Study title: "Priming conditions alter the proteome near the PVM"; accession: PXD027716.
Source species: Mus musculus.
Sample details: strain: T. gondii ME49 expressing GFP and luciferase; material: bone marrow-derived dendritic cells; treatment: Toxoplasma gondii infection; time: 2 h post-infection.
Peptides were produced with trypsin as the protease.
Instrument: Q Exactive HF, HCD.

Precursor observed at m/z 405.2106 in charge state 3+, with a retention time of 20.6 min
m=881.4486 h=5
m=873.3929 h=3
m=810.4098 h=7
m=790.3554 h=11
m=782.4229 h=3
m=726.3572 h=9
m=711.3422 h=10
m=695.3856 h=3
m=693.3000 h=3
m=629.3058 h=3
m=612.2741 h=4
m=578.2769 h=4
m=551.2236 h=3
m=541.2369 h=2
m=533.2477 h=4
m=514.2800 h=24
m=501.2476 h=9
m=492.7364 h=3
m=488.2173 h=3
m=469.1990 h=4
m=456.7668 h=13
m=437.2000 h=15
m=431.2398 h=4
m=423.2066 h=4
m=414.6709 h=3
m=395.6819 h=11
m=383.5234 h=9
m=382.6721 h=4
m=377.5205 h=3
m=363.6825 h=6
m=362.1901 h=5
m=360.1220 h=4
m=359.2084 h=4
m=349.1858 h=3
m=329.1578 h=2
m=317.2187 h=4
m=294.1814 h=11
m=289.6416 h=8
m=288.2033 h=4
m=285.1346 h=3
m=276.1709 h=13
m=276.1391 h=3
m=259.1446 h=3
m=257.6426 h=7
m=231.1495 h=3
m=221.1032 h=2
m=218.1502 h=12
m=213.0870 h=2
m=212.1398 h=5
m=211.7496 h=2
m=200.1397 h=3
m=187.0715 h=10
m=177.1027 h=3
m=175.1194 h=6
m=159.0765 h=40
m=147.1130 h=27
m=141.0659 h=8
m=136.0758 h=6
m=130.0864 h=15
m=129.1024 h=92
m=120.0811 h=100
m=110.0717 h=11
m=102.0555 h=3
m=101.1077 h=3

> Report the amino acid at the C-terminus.
Lysine, written K.

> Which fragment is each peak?
147.11: y1 +K; 218.15: y2 +A; 317.22: y3 +V; 456.77: y9^2+; 514.28: y10^2+ +N(deam); 187.07: b2 +DA; 612.27: b6; 129.10: y1-H2O; 130.09: y1-NH3; 200.14: y2-H2O; 159.08: a2; 329.16: internal-N(deam)GR; 101.11: imm K

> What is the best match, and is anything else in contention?
DAN(deam)GRPDAVVAK - 98%

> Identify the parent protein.
Ubiquitin carboxyl-terminal hydrolase 4 (Usp4, P35123), residues 422 to 433.